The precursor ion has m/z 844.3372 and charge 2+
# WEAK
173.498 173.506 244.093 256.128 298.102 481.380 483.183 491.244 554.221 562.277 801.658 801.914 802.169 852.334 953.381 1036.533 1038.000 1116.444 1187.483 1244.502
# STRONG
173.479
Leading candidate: EADQGAYTC[+58.0055]EAMNAR (very high, 99%)
Mods: carboxymethylation on C9 | Elemental formula: C66H102N20O28S2 | Monoisotopic mass: 1686.6614 Da | Explained intensity: 23%
Fragment ions: y8 at 953.381, y9 at 1116.444, y11 at 1244.502, y7 at 852.334, y10 at 1187.483, b5-H2O at 483.183, y5 at 562.277, b6-H2O at 554.221, y4 at 491.244, b3-H2O at 298.102

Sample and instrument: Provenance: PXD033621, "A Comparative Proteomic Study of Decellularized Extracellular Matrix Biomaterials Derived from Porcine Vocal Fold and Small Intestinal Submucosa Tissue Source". The biological source of the sample is Sus scrofa. Conditions of this sample: material: vocal fold; treatment: decellularized. For digestion, trypsin was used. MS instrument: Orbitrap Fusion.